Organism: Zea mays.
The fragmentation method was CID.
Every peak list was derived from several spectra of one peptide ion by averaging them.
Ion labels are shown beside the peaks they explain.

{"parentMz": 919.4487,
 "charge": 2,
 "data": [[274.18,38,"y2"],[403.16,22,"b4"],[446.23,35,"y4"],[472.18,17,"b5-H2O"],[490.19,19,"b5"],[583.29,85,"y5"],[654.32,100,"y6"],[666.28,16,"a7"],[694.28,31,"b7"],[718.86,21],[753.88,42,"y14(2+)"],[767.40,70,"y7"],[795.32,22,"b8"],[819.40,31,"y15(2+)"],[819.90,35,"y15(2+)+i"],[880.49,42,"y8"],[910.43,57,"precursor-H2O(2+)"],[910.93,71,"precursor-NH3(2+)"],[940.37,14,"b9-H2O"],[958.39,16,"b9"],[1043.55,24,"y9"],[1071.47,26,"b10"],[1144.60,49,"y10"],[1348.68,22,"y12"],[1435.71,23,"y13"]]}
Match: EAMASGFTYLLAHGDVR (firm, 99%)
Share of listed intensity explained: 98%
Order not fixed by the main ion series: E1-A2, G6-F7, G14-D15, V16-R17